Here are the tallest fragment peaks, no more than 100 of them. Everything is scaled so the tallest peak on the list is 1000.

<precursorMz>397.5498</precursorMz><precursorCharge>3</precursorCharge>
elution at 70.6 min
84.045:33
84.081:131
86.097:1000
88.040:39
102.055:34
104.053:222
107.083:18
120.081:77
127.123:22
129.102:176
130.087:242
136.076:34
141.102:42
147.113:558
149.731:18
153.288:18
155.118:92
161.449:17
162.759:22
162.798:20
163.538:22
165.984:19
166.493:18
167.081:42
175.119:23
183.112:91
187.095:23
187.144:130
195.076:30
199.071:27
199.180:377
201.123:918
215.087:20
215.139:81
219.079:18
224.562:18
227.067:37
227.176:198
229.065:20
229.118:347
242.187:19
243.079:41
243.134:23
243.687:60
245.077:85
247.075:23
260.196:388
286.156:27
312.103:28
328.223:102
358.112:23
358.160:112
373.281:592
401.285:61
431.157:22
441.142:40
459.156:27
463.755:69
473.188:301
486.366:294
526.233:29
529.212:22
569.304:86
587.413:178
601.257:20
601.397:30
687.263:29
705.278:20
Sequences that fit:
  DLEDMTILIK, very strong, 99%
PTMs: none
Chemical formula: C52H91N11O18S
Theoretical neutral mass: 1189.6264 Da
Error: +1.0 ppm
Matched intensity: 84%
Residues the ladder does not order: D1-L2
Fragment matches: imm(E-H2O) (84.045), imm(K-NH3) (84.081), imm(L/I) (86.097), a1 (88.040), imm(E) (102.055), imm(M) (104.053), y1-H2O (129.102), y1-NH3 (130.087), y1 (147.113), y3 2+ (187.144), int IL-CO (199.180), a2 (201.123), int TI (215.139), int DM-CO (219.079), int ED-H2O (227.067), int IL (227.176), b2 (229.118), y2-H2O (242.187), int LE (243.134), y4 2+ (243.687), int ED (245.077), int DM (247.075), y2 (260.196), int TIL (328.223), b3 (358.160), y3 (373.281), b4 (473.188), y4 (486.366), y5 (587.413), b6-H2O (687.263), b6 (705.278)

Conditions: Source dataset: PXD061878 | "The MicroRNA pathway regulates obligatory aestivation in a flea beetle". Sample source (organism): Psylliodes chrysocephalus. The sample: material: whole body, adult females (pool of 4). The proteins underwent trypsin digestion. Fragment spectra were generated by HCD and measured on Q Exactive.